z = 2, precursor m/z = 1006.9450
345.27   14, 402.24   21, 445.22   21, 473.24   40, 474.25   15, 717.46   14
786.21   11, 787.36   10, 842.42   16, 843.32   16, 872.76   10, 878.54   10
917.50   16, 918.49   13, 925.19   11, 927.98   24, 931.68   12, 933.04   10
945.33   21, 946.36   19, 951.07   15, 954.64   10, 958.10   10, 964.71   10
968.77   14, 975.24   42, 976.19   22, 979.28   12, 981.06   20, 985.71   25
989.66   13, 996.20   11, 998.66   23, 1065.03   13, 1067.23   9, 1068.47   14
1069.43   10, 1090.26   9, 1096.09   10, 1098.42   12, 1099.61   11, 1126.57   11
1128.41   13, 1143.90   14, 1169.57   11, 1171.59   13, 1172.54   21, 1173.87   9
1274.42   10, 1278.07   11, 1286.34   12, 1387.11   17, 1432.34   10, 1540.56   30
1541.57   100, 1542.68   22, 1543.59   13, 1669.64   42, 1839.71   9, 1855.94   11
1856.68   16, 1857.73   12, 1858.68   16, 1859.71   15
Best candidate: (+229.16)-DGAPFC(+125.05)PEC(+125.05)YFER
Confidence: 0.99
Formula: C88[13C]4H126N19[15N]O27S2; Matched intensity: 21%; Precursor neutral mass: 2011.875 Da
Annotation: 345.27 b1, 402.24 b2, 445.22 a3, 473.24 b3, 474.25 b3 iso1, 717.46 b5, 842.42 y5, 945.33 b6, 1068.47 y7, 1069.43 y7 iso1, 1171.59 b8, 1540.56 y10

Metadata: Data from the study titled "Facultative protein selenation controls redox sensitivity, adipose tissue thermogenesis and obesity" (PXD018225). Source species: Mus musculus. The protease used was trypsin. Recorded with CID fragmentation (instrument: LTQ Orbitrap Velos). Fragment tolerance: 0.5 m/z.